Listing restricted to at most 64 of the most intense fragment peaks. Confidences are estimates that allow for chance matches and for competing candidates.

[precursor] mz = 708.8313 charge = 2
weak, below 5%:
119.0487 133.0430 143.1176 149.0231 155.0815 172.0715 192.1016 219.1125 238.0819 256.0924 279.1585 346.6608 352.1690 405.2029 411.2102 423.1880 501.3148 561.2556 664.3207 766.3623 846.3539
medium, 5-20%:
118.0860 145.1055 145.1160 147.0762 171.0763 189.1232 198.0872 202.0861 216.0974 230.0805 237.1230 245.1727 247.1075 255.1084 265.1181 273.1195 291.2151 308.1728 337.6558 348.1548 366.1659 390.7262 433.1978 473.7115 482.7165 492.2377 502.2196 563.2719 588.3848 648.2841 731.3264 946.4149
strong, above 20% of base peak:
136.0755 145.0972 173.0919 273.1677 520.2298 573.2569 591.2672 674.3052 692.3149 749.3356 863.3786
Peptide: (+144.10)-QC(+57.02)SATGNTYTAV, 99%
Modified residues: an iTRAQ 4-plex tag on the N-terminus and carbamidomethylation on C2 | Formula: C55[13C]3H93N16[15N]O22S | Monoisotopic mass: 1415.6473 Da | Matched intensity: 76% | Backbone bonds with an ion: 9 of 11 | From protein: Transcription factor RFX3 (RFX3, P48380) | Taxon: Homo sapiens | Residues the ladder does not order: T8-T10
What each peak is: y1 (118.09), y2 (189.12), b1 (273.17), b2 (433.20), b3 (520.23), b4 (591.27), b5 (692.31), b6 (749.34), b7 (863.38), b3-H2O (502.22), b4-H2O (573.26), b5-H2O (674.31), b6-H2O (731.33), b7-NH3 (846.35), b8-H2O (946.41), a1 (245.17), a2 (405.20), a3 (492.24), a4 (563.27), a5 (664.32), internal-AT-CO (145.10), internal-AT-H2O (155.08), internal-GN (172.07), internal-AT (173.09), internal-NT-H2O (198.09), internal-NT (216.10), internal-TY-CO (237.12), internal-TY-H2O (247.11), internal-TGN-H2O (255.11), internal-TY (265.12), internal-TGN (273.12), internal-TYT-H2O (348.15), internal-TYT (366.17), Imm-C(cam) (133.04), Imm-Y (136.08)

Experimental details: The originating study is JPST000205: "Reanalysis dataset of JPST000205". organism=Homo sapiens. Peptides were generated by digestion with trypsin. The peptides were measured on LTQ Orbitrap Velos.